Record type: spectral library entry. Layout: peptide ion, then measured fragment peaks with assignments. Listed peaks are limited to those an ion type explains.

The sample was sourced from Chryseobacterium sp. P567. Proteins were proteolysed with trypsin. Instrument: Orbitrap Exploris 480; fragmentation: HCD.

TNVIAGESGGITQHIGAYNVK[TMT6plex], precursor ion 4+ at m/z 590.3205
110.071	17	imm. H
136.076	43	imm. Y
157.133	5	internal IA-CO
159.076	4	internal GE-CO
185.128	5	internal IA
185.165	10	internal VI-CO
186.123	9	internal NV-CO
187.071	9	internal GE
188.103	4	a2
198.087	4	b2-H2O
199.071	9	b2-NH3
213.160	5	internal VI
214.118	5	internal NV
216.098	85	b2
223.155	6	internal HI-CO
230.170	14	cleaved tag
251.150	5	internal HI
258.108	7	internal AGE
278.113	3	internal YN
287.171	6	a3
315.166	47	b3
367.172	16	internal TQH
376.275	100	y1
379.209	4	internal QHI
428.250	7	b4
475.344	32	y2
480.256	6	internal ITQH
499.288	4	b5
557.316	4	y8-NH3(2+)
565.829	9	y8(2+)
572.358	7	y3-NH3
671.871	3	y10-NH3(2+)
680.383	6	y10(2+)
735.422	4	y4-NH3
752.449	8	y4
823.486	4	y5
837.462	4	y14(2+)
863.481	13	y6-NH3
880.507	32	y6
976.565	5	y7-NH3
993.592	11	y7
1130.654	4	y8
Posterior probability: 0.99

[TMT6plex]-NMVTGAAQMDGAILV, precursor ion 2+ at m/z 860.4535
199.180	11	internal IL-CO
200.103	25	internal AQ
227.175	10	internal IL
230.170	20	cleaved tag
231.170	14	y2
244.093	9	internal DGA
247.075	8	internal MD
258.145	6	internal VTG
304.096	24	internal MDG
329.182	4	internal VTGA
344.214	6	b1
375.133	14	internal QMD
432.155	7	internal QMDG
446.171	6	internal AQMD
475.254	14	b2
574.322	46	b3
675.369	26	b4
732.391	48	b5
775.433	11	a6
803.427	100	b6
874.464	82	b7
974.531	7	a8
1002.523	72	b8
1133.563	6	b9
1248.590	10	b10
1305.614	13	b11
1348.655	7	a12
1376.649	22	b12
Posterior probability: 0.99

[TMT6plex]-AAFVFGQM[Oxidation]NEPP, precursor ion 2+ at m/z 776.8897
116.070	15	y1
120.081	25	imm. F
213.123	100	y2
230.170	85	cleaved tag
273.212	5	a1
301.208	5	b1
372.245	11	b2
519.312	23	b3
618.380	35	b4
747.446	5	b5-H2O
765.451	18	b5
822.470	8	b6
950.527	17	b7
1033.563	5	b8-CH4SO
1147.608	8	b9-CH4SO
1276.656	6	b10-CH4SO
Posterior probability: 0.99

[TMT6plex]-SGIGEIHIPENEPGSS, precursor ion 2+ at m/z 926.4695
110.071	23	imm. H
155.081	6	internal PG
175.071	2	y2-H2O
193.082	3	y2
199.107	4	internal PE-CO
227.102	8	internal PE
230.170	16	cleaved tag
242.113	6	internal PGS
244.092	8	internal EN
323.135	2	internal PEN-H2O
329.145	5	y4-H2O
341.145	19	internal PEN
347.156	33	y4
374.223	3	b2
470.188	39	internal PENE
487.308	5	b3
518.803	8	b8(2+)
544.328	5	b4
567.240	4	internal PENEP
631.851	3	b10(2+)
645.376	5	a5
673.371	34	b5
688.875	2	b11(2+)
753.392	10	b12(2+)
758.459	7	a6
786.454	54	b6
798.319	3	y8-H2O
799.309	4	y8-NH3
816.334	19	y8
895.521	19	a7
905.500	2	b7-H2O
923.513	100	b7
1008.602	12	a8
1036.597	46	b8
1505.772	2	b12
Posterior probability: 0.99